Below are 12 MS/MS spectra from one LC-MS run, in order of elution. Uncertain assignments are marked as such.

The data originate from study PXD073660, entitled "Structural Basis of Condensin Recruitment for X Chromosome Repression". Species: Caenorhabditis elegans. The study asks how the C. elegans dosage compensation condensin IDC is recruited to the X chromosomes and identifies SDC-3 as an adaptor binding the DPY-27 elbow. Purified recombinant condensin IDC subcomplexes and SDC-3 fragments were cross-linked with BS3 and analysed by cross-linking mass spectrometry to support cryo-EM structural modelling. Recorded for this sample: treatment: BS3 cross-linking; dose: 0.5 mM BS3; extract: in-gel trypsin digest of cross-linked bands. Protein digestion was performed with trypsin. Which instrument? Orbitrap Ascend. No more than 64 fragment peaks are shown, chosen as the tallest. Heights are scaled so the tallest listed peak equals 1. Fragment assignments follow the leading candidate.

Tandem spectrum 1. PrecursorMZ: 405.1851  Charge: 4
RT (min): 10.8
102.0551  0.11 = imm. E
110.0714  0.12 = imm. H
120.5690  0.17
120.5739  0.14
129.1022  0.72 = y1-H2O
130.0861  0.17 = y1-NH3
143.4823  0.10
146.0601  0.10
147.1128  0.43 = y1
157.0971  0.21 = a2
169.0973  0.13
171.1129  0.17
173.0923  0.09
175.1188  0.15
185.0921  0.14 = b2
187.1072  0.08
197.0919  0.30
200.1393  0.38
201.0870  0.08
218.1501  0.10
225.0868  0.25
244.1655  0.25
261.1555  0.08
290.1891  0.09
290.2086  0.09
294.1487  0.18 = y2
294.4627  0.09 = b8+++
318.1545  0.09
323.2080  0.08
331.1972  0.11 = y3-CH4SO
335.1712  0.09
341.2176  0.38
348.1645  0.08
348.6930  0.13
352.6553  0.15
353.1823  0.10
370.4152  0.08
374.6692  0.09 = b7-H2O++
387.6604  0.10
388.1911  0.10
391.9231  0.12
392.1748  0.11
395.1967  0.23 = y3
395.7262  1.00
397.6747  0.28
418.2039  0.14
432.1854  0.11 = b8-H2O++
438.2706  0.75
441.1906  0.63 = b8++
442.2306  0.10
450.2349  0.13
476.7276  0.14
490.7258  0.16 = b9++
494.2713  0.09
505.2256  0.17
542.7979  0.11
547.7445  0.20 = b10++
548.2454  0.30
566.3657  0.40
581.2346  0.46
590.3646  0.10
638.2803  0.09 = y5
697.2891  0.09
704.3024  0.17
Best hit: SPNKSN[Deamidated]HDVNETM[Oxidation]K
Posterior probability: 45%
Competing matches: SPN[Deamidated]KSNHDVNETM[Oxidation]K 45%
The peaks do not settle the modification site.
Neutral mass: 1616.711 Da

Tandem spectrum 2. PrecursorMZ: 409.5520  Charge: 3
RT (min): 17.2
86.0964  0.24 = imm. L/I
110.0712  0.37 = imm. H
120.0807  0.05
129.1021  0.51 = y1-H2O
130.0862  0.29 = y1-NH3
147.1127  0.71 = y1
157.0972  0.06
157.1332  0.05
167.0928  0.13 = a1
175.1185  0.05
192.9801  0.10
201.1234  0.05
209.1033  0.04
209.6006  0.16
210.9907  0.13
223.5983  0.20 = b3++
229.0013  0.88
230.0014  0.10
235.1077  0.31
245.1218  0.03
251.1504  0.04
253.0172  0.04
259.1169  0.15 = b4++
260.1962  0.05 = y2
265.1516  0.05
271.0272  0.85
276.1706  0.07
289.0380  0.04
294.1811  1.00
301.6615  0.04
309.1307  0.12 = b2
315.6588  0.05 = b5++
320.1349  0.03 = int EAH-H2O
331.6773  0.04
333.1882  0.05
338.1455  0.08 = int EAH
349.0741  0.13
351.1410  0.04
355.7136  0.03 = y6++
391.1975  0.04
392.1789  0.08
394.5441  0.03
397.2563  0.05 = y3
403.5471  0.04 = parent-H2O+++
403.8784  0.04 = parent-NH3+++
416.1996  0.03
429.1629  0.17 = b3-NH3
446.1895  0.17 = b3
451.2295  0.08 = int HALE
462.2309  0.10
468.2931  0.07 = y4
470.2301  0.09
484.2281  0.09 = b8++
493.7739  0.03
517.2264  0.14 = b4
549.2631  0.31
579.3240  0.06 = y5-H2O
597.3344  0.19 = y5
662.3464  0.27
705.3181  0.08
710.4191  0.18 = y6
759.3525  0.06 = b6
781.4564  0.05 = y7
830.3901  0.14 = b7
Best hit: H[Carbamidomethyl]NHALEAHLK
Posterior probability: 50%
Competing matches: [Carbamidomethyl]-HNHALEAHLK 20%
The peaks do not settle the modification site.
Neutral mass: 1225.634 Da

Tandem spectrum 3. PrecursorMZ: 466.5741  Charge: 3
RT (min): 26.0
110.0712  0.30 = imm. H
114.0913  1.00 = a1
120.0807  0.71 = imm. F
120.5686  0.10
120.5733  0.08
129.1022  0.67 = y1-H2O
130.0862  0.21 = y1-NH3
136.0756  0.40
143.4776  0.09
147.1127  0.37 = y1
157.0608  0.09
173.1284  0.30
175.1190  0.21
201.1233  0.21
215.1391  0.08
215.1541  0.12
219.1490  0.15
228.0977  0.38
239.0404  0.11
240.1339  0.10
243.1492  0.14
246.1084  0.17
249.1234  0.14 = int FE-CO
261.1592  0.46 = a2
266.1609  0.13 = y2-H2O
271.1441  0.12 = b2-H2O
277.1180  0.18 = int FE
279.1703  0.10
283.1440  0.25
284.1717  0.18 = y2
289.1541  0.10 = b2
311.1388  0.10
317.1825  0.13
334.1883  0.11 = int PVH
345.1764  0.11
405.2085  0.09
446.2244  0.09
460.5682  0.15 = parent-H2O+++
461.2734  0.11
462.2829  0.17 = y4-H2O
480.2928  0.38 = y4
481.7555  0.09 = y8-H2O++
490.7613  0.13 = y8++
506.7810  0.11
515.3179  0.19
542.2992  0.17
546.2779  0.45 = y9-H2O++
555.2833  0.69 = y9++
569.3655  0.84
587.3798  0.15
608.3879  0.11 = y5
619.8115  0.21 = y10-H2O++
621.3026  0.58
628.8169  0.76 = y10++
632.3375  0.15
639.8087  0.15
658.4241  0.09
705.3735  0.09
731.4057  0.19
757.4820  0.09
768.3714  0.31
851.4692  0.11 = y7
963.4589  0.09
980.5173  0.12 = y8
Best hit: [Acetyl]-VFEENEKPVHK
Posterior probability: 85%
Neutral mass: 1396.700 Da; Stretches of unproven order: N5-E6, P8-V9

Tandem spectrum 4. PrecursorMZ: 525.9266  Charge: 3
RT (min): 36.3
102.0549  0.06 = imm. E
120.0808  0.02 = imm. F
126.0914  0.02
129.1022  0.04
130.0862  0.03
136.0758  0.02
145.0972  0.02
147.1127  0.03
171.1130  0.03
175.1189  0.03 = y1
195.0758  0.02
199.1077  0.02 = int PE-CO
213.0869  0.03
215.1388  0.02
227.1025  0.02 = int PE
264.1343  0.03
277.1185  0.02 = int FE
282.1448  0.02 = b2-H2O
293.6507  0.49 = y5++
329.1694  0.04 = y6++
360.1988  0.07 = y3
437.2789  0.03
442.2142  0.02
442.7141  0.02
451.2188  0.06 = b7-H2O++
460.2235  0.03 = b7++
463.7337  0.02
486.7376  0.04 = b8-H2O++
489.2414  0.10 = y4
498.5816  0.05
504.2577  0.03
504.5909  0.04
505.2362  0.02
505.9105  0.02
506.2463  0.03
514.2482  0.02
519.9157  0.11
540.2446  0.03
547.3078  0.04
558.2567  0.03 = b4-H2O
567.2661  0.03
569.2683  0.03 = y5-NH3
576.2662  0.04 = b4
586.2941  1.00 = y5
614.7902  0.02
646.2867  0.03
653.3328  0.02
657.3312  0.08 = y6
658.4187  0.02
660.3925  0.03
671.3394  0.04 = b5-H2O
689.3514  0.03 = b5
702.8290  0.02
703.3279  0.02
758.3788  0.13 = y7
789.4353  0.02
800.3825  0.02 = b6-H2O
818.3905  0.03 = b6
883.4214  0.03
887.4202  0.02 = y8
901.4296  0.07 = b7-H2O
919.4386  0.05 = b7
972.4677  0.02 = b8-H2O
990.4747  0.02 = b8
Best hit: [Acetyl]-EKFEIETAPENAR
Posterior probability: 90%
Neutral mass: 1574.758 Da; Stretches of unproven order: E1-E4, N11-A12

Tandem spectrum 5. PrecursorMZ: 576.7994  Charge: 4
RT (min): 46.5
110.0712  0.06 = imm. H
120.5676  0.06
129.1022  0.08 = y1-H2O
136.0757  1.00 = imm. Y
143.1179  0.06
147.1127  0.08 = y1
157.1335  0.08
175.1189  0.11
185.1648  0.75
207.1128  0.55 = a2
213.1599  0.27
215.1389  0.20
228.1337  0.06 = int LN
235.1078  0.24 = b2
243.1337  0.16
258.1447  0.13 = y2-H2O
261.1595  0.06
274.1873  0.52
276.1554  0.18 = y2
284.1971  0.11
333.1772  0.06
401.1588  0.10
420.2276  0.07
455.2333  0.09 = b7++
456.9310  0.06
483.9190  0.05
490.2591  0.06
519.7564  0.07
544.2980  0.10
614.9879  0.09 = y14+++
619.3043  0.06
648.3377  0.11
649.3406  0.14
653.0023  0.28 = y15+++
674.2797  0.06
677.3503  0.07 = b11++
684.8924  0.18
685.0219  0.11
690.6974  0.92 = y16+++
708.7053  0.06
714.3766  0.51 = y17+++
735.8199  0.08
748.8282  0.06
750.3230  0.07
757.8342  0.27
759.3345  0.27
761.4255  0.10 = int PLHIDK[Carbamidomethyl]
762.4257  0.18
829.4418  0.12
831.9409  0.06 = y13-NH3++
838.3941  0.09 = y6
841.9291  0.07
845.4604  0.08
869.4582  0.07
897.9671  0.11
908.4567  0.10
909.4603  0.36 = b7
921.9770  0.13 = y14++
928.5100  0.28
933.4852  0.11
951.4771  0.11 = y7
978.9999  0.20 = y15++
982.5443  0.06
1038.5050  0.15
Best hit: YALNYQRPPLHIDK[Carbamidomethyl]FDEK
Posterior probability: 30%
Competing matches: YALNYQRPPLHID[Carbamidomethyl]KFDEK 30%; YALNYQRPPLHIDKFD[Carbamidomethyl]EK 15%
The peaks do not settle the modification site.
Neutral mass: 2303.168 Da

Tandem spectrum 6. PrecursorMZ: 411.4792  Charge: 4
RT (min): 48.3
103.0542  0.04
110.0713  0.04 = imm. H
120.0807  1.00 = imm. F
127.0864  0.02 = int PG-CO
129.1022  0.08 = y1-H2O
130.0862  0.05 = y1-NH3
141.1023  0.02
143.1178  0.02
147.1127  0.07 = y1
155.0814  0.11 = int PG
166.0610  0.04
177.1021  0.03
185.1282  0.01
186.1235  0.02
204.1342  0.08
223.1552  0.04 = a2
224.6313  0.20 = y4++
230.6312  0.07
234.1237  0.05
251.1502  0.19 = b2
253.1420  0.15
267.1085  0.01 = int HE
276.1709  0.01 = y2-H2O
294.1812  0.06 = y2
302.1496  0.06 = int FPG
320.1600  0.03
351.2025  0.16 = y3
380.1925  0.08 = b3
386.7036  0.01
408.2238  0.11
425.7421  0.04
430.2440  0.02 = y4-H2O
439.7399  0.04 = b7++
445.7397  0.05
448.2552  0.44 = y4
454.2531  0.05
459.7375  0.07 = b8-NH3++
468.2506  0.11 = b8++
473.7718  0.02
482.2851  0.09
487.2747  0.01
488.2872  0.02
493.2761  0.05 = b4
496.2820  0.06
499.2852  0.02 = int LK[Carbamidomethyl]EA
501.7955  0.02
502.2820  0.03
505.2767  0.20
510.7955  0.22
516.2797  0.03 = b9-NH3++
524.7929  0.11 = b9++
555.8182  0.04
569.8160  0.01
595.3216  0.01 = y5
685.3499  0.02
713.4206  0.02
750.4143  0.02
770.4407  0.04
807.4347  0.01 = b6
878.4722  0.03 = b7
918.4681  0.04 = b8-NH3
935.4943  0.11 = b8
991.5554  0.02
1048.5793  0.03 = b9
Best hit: LHELK[Carbamidomethyl]EAGLFPGFK
Posterior probability: 55%
Competing matches: LHELKE[Carbamidomethyl]AGLFPGFK 20%
The peaks do not settle the modification site.
Neutral mass: 1641.888 Da

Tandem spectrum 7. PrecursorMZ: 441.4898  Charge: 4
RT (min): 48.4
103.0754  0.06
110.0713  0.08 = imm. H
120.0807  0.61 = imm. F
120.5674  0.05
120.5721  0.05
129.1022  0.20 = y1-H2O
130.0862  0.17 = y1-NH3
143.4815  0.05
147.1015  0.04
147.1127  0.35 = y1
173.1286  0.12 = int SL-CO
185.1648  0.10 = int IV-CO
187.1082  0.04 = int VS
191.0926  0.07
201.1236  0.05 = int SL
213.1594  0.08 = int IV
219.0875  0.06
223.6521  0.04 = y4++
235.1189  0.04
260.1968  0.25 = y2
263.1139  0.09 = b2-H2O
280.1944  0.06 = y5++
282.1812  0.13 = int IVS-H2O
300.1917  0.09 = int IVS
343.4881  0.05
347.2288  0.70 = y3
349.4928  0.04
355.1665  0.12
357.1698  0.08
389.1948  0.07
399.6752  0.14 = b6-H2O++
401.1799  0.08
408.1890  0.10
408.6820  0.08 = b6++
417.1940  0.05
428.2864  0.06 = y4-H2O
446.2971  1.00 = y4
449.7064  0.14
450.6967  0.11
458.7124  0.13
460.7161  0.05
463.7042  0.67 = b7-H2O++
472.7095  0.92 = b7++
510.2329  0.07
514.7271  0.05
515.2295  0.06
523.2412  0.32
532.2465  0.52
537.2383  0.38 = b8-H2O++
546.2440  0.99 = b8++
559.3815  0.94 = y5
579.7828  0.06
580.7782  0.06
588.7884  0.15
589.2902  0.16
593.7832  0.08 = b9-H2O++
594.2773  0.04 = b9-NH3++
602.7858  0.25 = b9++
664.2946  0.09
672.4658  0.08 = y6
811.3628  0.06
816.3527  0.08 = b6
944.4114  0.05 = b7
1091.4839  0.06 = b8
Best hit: [Acetyl]-THFHHNQFIIVSLK
Posterior probability: 80%
Neutral mass: 1761.930 Da

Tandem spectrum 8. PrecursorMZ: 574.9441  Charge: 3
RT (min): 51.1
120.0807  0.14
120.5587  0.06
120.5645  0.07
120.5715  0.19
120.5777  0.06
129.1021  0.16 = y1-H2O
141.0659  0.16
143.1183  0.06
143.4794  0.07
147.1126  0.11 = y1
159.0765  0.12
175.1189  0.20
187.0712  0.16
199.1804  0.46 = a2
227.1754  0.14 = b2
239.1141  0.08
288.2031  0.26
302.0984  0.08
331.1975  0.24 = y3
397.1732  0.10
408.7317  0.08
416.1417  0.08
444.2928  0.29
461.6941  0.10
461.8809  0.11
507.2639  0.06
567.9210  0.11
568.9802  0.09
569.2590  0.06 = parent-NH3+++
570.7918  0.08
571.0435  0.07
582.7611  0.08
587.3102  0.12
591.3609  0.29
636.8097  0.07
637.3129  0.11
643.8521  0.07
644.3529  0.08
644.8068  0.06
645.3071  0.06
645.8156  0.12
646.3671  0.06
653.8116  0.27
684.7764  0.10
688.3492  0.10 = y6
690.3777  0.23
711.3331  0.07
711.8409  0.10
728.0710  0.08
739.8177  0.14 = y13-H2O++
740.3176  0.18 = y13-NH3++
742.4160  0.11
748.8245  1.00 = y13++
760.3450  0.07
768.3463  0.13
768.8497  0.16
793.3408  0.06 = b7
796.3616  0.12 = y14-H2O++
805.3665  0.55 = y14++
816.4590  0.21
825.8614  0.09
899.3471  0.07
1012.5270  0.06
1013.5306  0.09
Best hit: ILGLNEDEIEEVPSK + a potassium ion in place of a proton (+37.956 Da) (site open)
Posterior probability: 40%
Neutral mass: 1721.810 Da

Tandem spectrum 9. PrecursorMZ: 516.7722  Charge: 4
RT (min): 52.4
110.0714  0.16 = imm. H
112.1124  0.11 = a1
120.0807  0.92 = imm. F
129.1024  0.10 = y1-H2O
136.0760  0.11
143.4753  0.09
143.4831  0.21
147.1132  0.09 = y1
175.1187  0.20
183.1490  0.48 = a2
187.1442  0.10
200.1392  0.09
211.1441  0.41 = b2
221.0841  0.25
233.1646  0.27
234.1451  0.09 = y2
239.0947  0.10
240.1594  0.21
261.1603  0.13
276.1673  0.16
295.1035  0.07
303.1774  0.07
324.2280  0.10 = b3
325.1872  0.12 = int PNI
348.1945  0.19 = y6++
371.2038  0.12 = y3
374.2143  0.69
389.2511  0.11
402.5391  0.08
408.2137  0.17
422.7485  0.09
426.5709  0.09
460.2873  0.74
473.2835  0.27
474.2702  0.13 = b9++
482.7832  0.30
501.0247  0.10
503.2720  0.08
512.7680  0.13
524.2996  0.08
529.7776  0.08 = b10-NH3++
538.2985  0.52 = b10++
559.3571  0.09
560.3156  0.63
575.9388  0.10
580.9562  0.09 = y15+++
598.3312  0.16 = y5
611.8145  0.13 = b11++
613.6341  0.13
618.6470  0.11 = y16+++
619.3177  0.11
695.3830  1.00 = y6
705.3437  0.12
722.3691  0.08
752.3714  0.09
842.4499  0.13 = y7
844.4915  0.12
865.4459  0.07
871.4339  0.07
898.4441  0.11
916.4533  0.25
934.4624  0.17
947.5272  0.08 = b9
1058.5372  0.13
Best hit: [Delta:H(2)C(2)]-LALTASHINQM[Oxidation]FPNIHSK
Posterior probability: 80%
Neutral mass: 2063.060 Da

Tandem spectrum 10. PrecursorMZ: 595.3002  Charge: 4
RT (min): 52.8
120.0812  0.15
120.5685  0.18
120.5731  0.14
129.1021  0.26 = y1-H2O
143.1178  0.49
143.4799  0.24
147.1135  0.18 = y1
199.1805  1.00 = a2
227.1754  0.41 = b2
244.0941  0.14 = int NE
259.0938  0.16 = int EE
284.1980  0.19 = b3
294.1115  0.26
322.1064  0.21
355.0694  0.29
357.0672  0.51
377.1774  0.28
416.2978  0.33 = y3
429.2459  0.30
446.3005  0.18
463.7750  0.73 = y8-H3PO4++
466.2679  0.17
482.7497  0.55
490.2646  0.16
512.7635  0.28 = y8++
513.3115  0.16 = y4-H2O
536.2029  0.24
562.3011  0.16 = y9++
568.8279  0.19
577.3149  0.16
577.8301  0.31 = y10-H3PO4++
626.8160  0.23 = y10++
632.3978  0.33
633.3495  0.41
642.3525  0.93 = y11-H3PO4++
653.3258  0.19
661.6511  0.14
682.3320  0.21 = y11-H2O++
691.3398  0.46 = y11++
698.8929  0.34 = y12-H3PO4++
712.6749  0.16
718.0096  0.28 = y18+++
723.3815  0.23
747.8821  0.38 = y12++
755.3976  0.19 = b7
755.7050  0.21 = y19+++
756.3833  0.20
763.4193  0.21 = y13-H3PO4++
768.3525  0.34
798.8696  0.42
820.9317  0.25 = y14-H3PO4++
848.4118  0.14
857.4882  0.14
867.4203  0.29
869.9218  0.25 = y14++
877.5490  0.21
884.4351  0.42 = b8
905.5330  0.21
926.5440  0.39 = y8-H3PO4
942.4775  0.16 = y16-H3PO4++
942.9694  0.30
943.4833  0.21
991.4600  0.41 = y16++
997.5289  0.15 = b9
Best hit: ILGLNEDEIEEVPS[Phospho]KTDLRK
Posterior probability: 80%
Competing matches: ILGLNEDEIEEVPSKT[Phospho]DLRK 20%
The peaks do not settle the modification site.
Neutral mass: 2377.172 Da

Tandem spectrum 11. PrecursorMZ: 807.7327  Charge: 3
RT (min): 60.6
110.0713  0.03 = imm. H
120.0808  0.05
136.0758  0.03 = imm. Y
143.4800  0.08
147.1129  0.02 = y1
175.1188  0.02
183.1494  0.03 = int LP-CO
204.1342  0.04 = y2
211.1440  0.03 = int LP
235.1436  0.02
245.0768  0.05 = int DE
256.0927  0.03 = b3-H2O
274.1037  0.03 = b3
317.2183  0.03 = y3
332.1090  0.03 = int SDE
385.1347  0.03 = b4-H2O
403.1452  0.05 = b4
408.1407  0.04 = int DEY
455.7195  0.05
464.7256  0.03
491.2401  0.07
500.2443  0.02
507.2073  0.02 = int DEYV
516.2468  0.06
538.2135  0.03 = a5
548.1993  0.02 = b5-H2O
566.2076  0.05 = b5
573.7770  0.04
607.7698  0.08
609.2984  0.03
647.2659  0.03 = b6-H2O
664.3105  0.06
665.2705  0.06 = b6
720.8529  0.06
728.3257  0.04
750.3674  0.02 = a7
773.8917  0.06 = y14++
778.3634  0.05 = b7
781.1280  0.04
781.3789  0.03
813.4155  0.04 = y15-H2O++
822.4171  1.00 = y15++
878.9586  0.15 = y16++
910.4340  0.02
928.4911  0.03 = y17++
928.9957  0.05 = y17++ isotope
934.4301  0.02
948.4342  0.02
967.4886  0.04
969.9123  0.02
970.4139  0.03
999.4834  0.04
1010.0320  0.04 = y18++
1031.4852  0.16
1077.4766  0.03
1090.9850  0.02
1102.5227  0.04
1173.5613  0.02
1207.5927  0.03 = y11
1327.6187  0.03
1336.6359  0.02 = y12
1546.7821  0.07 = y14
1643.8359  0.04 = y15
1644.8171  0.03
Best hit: ASDEYVLPPLEAN[Ammonia-loss]DLDEHLIGK
Posterior probability: 65%
Neutral mass: 2420.176 Da

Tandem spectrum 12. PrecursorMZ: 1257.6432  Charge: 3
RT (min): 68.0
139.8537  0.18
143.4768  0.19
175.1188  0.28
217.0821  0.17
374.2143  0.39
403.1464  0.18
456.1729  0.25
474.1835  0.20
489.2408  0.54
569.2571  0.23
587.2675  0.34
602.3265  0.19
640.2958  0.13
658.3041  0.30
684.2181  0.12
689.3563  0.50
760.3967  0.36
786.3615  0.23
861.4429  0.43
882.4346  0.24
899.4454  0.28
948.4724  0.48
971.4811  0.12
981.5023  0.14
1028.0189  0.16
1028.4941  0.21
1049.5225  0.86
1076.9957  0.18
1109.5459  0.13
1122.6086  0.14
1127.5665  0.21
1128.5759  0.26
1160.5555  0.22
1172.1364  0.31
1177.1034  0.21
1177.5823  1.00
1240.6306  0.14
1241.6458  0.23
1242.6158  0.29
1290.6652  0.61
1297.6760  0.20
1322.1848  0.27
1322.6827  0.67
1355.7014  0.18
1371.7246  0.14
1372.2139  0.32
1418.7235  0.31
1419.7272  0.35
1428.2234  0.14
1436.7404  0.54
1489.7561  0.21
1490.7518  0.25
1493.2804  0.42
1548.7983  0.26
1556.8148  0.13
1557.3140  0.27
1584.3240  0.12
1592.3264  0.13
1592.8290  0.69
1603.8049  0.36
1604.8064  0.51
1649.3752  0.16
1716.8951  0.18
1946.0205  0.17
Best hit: no peptide assigned
Neutral mass: 3769.908 Da